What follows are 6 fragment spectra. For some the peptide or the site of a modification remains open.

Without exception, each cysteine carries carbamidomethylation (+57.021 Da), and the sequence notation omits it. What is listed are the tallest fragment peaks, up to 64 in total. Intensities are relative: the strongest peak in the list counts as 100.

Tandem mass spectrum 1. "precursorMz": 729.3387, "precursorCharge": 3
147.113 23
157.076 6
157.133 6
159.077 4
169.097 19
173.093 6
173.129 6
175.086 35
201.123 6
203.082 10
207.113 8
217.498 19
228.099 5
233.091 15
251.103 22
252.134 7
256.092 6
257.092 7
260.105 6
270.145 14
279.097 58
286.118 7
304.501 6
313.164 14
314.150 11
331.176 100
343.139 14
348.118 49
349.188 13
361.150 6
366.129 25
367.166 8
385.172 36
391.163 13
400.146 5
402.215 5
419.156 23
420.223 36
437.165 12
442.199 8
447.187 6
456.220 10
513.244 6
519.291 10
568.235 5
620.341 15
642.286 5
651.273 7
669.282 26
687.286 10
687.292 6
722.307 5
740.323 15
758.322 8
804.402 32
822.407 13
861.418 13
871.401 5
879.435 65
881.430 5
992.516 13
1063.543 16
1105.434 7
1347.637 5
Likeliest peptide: no reliable match
Observed mass: 2184.994 Da

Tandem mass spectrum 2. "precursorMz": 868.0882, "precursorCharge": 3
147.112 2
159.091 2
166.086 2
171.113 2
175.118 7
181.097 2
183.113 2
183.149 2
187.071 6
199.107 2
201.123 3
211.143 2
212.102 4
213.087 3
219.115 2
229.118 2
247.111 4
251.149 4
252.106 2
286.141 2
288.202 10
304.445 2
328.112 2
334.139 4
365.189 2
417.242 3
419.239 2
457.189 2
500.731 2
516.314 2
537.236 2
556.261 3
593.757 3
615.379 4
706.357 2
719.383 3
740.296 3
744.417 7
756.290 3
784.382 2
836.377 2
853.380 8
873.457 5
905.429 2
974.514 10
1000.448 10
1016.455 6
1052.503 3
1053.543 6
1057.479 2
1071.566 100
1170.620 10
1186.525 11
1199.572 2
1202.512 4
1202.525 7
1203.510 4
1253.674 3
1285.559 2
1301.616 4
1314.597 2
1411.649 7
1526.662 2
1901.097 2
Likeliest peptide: unknown
Observed mass: 2601.243 Da

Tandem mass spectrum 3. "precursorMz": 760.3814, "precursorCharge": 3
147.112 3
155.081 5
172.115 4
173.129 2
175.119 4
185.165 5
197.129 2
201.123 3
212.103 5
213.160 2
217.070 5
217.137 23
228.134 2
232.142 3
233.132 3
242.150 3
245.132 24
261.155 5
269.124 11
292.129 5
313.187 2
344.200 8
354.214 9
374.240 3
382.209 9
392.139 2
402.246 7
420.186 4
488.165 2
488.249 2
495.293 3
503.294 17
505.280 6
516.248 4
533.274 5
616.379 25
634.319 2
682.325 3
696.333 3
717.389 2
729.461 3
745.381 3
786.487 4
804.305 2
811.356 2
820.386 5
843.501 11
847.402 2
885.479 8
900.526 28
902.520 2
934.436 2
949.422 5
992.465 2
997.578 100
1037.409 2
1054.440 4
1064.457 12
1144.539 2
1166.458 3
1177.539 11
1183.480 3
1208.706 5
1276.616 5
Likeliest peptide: unidentified
Observed mass: 2278.122 Da

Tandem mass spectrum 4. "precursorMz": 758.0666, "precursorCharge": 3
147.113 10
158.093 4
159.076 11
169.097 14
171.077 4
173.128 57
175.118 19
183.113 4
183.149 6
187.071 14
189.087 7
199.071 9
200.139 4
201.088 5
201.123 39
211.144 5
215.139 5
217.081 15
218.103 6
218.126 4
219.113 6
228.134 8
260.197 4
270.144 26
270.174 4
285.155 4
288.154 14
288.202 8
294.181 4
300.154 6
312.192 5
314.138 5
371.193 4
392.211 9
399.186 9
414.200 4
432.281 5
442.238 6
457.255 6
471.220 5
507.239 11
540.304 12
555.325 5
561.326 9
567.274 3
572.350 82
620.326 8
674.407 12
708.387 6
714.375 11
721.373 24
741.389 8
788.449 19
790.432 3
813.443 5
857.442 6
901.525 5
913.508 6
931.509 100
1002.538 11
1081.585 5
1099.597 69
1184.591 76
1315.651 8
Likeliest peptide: no confident match
Observed mass: 2271.178 Da

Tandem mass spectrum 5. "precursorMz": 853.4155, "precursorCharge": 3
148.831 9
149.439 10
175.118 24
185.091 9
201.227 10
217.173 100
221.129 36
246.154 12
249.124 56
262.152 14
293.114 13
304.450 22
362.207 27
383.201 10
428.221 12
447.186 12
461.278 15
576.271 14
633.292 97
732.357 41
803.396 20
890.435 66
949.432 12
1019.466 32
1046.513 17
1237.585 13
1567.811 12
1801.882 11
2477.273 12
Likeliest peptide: no confident match
Observed mass: 2557.225 Da

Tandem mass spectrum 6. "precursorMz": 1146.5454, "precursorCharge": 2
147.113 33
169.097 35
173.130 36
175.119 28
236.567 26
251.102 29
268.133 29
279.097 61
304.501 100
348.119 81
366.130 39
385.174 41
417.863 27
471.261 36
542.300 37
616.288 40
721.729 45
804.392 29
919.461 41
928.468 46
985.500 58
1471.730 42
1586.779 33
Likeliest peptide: no confident match
Observed mass: 2291.076 Da

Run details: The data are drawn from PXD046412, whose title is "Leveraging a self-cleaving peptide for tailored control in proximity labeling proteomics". The sample comes from Homo sapiens. Cleavage enzyme: trypsin. Acquired on Q Exactive HF. Processing: isotope clusters collapsed and converted to charge 1; other peaks left as measured.